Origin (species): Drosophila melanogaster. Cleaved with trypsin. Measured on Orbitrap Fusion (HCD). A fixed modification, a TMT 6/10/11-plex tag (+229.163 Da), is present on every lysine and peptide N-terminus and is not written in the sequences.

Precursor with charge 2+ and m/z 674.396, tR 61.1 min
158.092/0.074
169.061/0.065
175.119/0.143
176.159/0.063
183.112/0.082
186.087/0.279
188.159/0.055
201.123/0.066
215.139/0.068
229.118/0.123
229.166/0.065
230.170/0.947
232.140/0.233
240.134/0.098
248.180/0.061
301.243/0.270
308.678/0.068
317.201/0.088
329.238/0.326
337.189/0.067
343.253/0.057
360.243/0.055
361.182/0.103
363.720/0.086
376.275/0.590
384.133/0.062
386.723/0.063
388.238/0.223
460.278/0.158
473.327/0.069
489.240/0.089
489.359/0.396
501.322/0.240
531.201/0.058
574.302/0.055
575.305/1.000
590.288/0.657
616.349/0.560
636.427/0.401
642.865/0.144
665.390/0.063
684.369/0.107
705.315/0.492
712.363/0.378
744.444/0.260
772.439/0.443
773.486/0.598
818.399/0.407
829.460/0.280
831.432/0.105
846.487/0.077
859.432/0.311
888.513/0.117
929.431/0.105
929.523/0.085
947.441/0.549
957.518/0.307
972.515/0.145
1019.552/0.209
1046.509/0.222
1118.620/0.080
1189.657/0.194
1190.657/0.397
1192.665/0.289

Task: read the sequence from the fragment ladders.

Precursor: m/z 674.396; charge: 2+; neutral mass: 1346.777 Da.

y ions, from the C-terminus, starting at water plus a proton (19.018):
y1 376.275: +357.257 = K(+229.16)
y2 489.359: +113.084 = L/I
y3 636.427: +147.068 = F
y4 773.486: +137.059 = H
y5 888.513: +115.027 = D
y6 1019.552: +131.039 = M
Intact peptide (MH+) less the final y ion: 328.23 = V with the terminal +229.16

b fragments, read from the N-terminus, starting with one proton (1.007):
b1 329.238: +328.231 = V with the terminal +229.16
b2 460.278: +131.040 = M
b3 575.305: +115.027 = D
b4 712.363: +137.058 = H
b5 859.432: +147.069 = F
b6 972.515: +113.083 = L/I
The last b ion falls 357.26 short of MH+ minus water, which corresponds to K(+229.16)

The peptide in the match is VMDHFIK, at 1346.779 Da by calculation. Caveat: nothing in these steps tells L from I.

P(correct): 99%
Peak assignments:
376.28	y1
489.36	y2
636.43	y3
773.49	y4
888.51	y5
1019.55	y6
329.24	b1
460.28	b2
575.31	b3
712.36	b4
859.43	b5
972.52	b6
301.24	a1
684.37	a4
831.43	a5
665.39	p-H2O++
384.13	internal MDH
531.20	internal MDHF
230.17	intact tag